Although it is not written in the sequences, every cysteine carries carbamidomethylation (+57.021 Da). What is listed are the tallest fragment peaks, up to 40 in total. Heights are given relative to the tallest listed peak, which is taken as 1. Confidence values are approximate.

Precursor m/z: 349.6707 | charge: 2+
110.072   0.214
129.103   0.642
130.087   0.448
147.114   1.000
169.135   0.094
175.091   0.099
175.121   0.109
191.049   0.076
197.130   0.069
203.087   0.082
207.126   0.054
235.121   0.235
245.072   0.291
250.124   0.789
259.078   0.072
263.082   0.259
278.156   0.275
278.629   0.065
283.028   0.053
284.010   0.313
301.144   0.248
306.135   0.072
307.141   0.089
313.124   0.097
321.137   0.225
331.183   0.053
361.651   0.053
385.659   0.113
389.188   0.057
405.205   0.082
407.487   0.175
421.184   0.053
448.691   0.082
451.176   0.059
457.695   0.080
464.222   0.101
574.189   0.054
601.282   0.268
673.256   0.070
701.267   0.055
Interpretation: PHN[Deamidated]AMK
Confidence in the match: good, 95%
Molecular formula: C29H47N9O9S
Error: +7.3 ppm
Cleavages seen: 4 of 5
Neutral mass: 697.327 Da
Residues the ladder does not order: N3-A4
Fragment annotation:
- immonium H, 110.072
- y1-H2O, 129.103
- y1-NH3, 130.087
- y1, 147.114
- a2, 207.126
- b2, 235.121
- y2, 278.156
- y5++, 301.144
- y3-H2O, 331.183
- b4, 421.184
- y4, 464.222
- y5, 601.282

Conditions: Species: Homo sapiens. Fragmented by HCD.